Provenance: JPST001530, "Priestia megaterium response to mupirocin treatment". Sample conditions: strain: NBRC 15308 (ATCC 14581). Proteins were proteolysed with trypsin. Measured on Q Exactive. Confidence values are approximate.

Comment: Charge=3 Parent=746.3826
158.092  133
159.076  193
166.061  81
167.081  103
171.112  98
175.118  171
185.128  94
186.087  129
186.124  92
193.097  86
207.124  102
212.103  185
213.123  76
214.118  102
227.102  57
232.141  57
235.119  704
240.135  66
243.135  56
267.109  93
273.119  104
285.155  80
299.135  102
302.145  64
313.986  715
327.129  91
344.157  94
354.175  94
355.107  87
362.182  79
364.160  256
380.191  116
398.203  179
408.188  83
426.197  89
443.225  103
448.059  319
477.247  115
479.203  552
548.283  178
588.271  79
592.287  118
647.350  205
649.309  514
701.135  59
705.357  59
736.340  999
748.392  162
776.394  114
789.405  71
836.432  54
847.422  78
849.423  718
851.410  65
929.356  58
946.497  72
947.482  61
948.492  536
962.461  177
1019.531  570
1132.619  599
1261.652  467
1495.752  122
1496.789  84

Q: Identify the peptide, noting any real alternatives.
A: ASANVGLEPHELAVISGIGCSGR (high)

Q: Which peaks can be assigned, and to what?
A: {"158.092": "y1-NH3", "159.076": "b2", "171.112": "int. GL", "175.118": "y1", "185.128": "int. LA", "186.087": "int. AN", "186.124": "int. NV-CO", "207.124": "int. PH-CO", "212.103": "b3-H2O", "214.118": "int. NV", "227.102": "int. EP", "232.141": "y2", "235.119": "int. PH", "243.135": "int. LE", "267.109": "int. HE", "273.119": "int. SAN", "285.155": "int. ANV", "302.145": "y3-NH3", "327.129": "b4-NH3", "344.157": "b4", "362.182": "int. HEL-H2O", "364.160": "int. EPH", "380.191": "int. HEL", "426.197": "b5-NH3", "443.225": "b5", "477.247": "int. LEPH", "479.203": "y5", "548.283": "int. PHELA", "592.287": "y6", "647.350": "int. PHELAV", "649.309": "y7", "736.340": "y8", "748.392": "y15++", "849.423": "y9", "948.492": "y10", "1019.531": "y11", "1132.619": "y12", "1261.652": "y13"}

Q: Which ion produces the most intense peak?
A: The identity of the m/z 736.340 peak is y8: the last 8 residues (SGIGCSGR), charge 1+.

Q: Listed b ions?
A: b2, b4 and b5.